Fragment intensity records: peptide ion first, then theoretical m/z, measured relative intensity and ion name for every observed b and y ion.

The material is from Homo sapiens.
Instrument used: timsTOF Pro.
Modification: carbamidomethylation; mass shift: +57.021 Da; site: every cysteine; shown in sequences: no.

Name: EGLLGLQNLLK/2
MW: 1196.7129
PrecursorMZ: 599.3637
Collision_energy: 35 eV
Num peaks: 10
260.197 25 y2
300.155 18 b3
373.281 11 y3
487.324 18 y4
583.345 20 b6
615.382 23 y5
728.466 11 y6
785.488 100 y7
898.572 26 y8
1011.656 11 y9

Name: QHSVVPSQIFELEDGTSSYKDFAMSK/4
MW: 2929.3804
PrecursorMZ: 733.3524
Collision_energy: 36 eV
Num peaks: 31
234.145 57 y2
353.157 40 b3
432.222 67 b8^2+
452.225 22 b4
488.764 56 b9^2+
551.294 78 b5
562.298 48 b10^2+
582.274 62 y10^2+
583.291 29 y5
648.346 23 b6
661.308 38 y12^2+
683.362 44 b12^2+
698.318 24 y6
718.822 44 y13^2+
735.378 36 b7
783.343 76 y14^2+
826.413 23 y7
839.885 100 y15^2+
863.437 27 b8
904.406 28 y16^2+
971.463 24 b18^2+
976.521 25 b9
977.941 81 y17^2+
989.476 10 y8
1034.483 24 y18^2+
1076.508 33 y9
1142.028 48 y20^2+
1163.540 44 y10
1264.588 4 y11
1321.609 18 y12
1565.679 10 y14

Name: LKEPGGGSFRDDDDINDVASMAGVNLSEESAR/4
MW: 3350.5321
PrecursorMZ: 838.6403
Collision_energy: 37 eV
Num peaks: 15
396.198 53 y7^2+
437.227 86 b9^2+
678.305 100 y6
791.389 43 y7
858.895 76 b16^2+
873.446 27 b9
905.432 67 y8
916.408 40 b17^2+
965.943 64 b18^2+
1001.461 9 b19^2+
1044.977 40 b20^2+
1061.522 36 y10
1132.559 6 y11
1174.527 22 b23^2+
1224.061 71 b24^2+

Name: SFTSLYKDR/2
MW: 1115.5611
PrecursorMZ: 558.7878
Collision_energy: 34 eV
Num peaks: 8
235.108 35 b2
290.146 22 y2
336.155 60 b3
418.241 33 y3
581.304 51 y4
694.388 49 y5
781.420 39 y6
882.468 100 y7

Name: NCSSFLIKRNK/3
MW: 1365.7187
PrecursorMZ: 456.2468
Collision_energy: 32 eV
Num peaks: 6
417.257 23 y3
545.352 68 y4
596.213 81 b5
626.845 26 y10^2+
658.436 100 y5
771.520 44 y6

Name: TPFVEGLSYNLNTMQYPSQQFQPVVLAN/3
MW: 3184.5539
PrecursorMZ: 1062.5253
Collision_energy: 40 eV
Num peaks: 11
317.182 70 y3
416.250 37 y4
445.245 56 b4
574.287 50 b5
612.372 37 y6
740.430 63 y7
831.425 100 b8
994.488 39 b9
1108.531 63 b10
1143.616 34 y10
1327.700 47 y12

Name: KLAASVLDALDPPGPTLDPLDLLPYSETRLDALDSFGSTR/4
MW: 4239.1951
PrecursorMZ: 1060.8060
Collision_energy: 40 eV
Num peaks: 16
420.220 39 y4
570.361 91 b6
597.840 100 b12^2+
654.321 30 y6
683.445 46 b7
719.868 70 y13^2+
830.469 38 b17^2+
869.509 41 b9
887.983 84 b18^2+
953.469 70 y9
957.963 66 y17^2+
982.593 23 b10
1097.620 30 b11
1194.673 41 b12
1446.735 49 y26^2+
1523.772 57 y28^2+

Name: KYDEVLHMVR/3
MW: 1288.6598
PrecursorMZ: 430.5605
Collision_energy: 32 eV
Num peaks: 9
274.187 32 y2
292.166 60 b2
405.228 100 y3
542.287 25 y4
655.371 47 y5
748.388 29 b6
754.439 19 y6
883.482 25 y7
998.509 10 y8

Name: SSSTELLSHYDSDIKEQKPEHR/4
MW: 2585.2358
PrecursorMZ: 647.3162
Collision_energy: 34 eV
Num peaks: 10
397.717 100 y6^2+
538.273 17 y4
582.828 79 y9^2+
666.368 43 y5
794.427 22 y6
805.394 73 b8
822.902 46 y13^2+
923.469 29 y7
934.948 49 y15^2+
1048.032 48 y17^2+

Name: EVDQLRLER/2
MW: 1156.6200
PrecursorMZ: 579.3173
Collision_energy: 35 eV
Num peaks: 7
344.145 55 b3
417.246 99 y3
472.204 100 b4
741.389 71 b6
854.473 67 b7
929.516 45 y7
983.516 42 b8

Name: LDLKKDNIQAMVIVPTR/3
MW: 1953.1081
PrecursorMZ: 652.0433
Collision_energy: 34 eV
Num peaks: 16
373.219 90 y3
472.288 26 y4
534.806 75 b9^2+
570.325 67 b10^2+
585.372 47 y5
635.845 69 b11^2+
684.440 100 y6
742.916 85 y13^2+
815.481 81 y7
827.462 30 b7
886.518 53 y8
921.019 8 y16^2+
940.546 44 b8
1014.576 59 y9
1127.661 8 y10
1270.682 31 b11

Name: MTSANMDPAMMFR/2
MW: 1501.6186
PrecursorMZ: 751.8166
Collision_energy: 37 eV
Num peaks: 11
453.228 90 y3
505.208 31 b5
584.268 55 y4
636.248 52 b6
751.275 79 b7
752.358 80 y6
867.385 100 y7
998.426 55 y8
1112.469 18 y9
1183.506 9 y10
1270.538 17 y11